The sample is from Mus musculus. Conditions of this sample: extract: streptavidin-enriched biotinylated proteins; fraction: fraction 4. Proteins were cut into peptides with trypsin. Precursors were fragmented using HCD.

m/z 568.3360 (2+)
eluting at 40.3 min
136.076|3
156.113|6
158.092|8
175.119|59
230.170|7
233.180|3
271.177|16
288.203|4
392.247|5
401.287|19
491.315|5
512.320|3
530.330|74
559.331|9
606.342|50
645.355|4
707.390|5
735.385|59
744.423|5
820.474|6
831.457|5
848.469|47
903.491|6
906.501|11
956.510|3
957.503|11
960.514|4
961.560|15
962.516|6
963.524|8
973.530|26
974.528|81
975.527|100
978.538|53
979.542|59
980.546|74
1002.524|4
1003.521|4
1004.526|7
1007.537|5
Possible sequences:
* (tmtpro)-SVDEIIR 99%
PTMs: a TMTpro tag on the N-terminus
Mass error: +0.5 ppm
Bonds covered: 6 of 6
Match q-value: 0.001
Source protein: Peroxiredoxin-1 (Prdx1, P35700)
Protein positions: 152-158
Protein's organism: Mus musculus
Precursor neutral mass: 1134.657 Da
Annotated peaks:
| m/z | ion |
|---|---|
| 158.092 | y1-NH3 |
| 175.119 | y1 |
| 271.177 | y2-NH3 |
| 288.203 | y2 |
| 392.247 | b1 |
| 401.287 | y3 |
| 491.315 | b2 |
| 512.320 | y4-H2O |
| 530.330 | y4 |
| 559.331 | precursor-H2O²⁺ |
| 606.342 | b3 |
| 645.355 | y5 |
| 707.390 | a4 |
| 735.385 | b4 |
| 744.423 | y6 |
| 820.474 | a5 |
| 848.469 | b5 |
| 961.560 | b6 |